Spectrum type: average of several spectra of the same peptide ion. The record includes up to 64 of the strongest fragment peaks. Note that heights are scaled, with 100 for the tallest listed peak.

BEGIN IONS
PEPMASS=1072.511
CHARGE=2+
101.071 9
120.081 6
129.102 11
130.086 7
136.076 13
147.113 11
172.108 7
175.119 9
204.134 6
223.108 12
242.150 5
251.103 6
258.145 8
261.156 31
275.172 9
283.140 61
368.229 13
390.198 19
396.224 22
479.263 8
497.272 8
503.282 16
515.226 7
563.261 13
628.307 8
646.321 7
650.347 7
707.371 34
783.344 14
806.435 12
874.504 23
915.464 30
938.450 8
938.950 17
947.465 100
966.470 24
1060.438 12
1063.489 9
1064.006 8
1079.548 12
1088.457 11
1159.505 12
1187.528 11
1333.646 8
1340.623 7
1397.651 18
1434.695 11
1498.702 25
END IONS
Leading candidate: SYPGQITGNM(ox)IC(cam)VGFLEGGK
How sure: firm
PTMs: oxidation on M10 and carbamidomethylation on C12
Formula: C93H146N24O30S2
Share of listed intensity explained: 79%
Order not fixed by the main ion series: S1-Y2, P3-I6, N9-M10
Assignments: 101.071 (imm Q), 120.081 (imm F), 129.102 (y1-18), 130.086 (y1-17), 136.076 (imm Y), 147.113 (y1), 204.134 (y2), 223.108 (a2), 242.150 (internal QI), 251.103 (b2), 261.156 (y3), 283.140 (internal PGQ), 390.198 (y4), 396.224 (internal PGQI), 497.272 (internal PGQIT), 503.282 (y5), 515.226 (b5-18), 628.307 (b6-18), 646.321 (b6), 650.347 (y6), 707.371 (y7), 806.435 (y8), 915.464 (y18-64^2), 938.450 (y18-18^2), 938.950 (y18-17^2), 947.465 (y18^2), 966.470 (y9), 1064.006 (parent-17^2), 1079.548 (y10), 1333.646 (y13-64), 1340.623 (y12), 1397.651 (y13), 1434.695 (y14-64), 1498.702 (y14)

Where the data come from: Species sampled: Escherichia coli. Fragmentation = HCD.